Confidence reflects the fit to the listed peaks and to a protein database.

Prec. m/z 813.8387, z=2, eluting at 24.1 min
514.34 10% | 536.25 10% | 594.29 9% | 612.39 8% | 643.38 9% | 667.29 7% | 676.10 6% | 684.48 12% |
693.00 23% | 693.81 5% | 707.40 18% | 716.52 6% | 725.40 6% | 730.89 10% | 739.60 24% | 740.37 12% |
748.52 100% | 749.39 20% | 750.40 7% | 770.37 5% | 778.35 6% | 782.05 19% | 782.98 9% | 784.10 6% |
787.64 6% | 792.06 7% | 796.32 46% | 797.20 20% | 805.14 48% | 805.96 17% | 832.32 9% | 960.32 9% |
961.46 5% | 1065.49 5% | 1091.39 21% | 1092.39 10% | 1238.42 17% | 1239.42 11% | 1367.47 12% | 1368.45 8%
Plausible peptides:
1) SEESENRQMM(+15.99)EQL - almost certain
PTMs: oxidation on M10; Calculated monoisotopic mass: 1625.6661 Da; Error: -2.0 ppm; Matched intensity: 50%; Neutral mass: 1625.663 Da; Peptide ends: one end was not made by the enzyme
Matched peaks: {"y4": 536.25, "y5 +M": 667.29, "y8 +NRQ": 1065.49, "y12^2": 770.37, "b6": 676.10, "b7 +R": 832.32, "b8 +Q": 960.32, "b9 +M": 1091.39, "b10 +M(+15.99)": 1238.42, "b11 +E": 1367.47, "b11^2": 684.48, "b12^2 +Q": 748.52, "y6-17": 778.35, "p-18^2": 805.14, "b8 13C": 961.46, "b9 13C": 1092.39, "b10 13C": 1239.42, "b11 13C": 1368.45}

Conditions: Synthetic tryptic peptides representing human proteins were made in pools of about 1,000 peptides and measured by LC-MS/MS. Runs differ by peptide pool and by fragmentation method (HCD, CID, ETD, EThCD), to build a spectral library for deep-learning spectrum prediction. Sample conditions: run type: standard; material: synthetic tryptic peptide pool. These are CID spectra acquired on Orbitrap Fusion ETD. Expect fragment mass errors of up to 0.5 m/z. The peptides are synthetic standards.